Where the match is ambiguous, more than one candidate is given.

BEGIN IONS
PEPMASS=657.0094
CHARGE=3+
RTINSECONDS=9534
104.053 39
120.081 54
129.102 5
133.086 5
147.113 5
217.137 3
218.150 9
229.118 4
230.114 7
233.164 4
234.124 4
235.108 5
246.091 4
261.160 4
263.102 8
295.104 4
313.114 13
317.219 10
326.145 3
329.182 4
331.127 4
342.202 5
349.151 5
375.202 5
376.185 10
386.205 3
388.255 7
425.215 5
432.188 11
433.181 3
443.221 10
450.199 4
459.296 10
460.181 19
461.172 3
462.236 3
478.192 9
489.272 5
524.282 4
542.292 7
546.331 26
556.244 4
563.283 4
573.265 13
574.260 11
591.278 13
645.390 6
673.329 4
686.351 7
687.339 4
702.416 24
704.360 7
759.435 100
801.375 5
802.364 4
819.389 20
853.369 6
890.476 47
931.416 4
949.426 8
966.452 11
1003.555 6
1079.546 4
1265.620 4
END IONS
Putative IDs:
  ESNFLIDFLMGGVSAAVAK (almost certain)
Mods: none
Error: +1.9 ppm
Backbone bonds with an ion: 16 of 18
From protein: ADP,ATP carrier protein 2 (PET9, P18239)
Observed mass: 1968.006 Da
Stretches of unproven order: E1-N3
Assignments:
immonium M 104.05
immonium F 120.08
y1-H2O 129.10
y1 147.11
y2 218.15
internal-ID 229.12
internal-SAA 230.11
internal-FL-CO 233.16
internal-DF-CO 235.11
internal-MGG 246.09
internal-FL 261.16
internal-DF 263.10
b3-H2O 313.11
y3 317.22
internal-VSAA 329.18
b3 331.13
internal-LID 342.20
internal-SNF 349.15
internal-NFL 375.20
internal-IDF 376.19
y4 388.26
a4 450.20
y5 459.30
b4-H2O 460.18
b4-NH3 461.17
internal-SNFL 462.24
b4 478.19
internal-FLID 489.27
y6 546.33
a5 563.28
b5-H2O 573.27
b5 591.28
y7 645.39
b6-H2O 686.35
b6-NH3 687.34
y8 702.42
b6 704.36
y9 759.44
b7-H2O 801.38
b7-NH3 802.36
b7 819.39
y10 890.48
b8-NH3 949.43
b8 966.45
y11 1003.56
b9 1079.55

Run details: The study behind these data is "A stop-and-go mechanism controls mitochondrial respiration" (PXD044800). Species: Saccharomyces cerevisiae. Peptides were produced with trypsin as the protease. Data were collected on Orbitrap Exploris 480.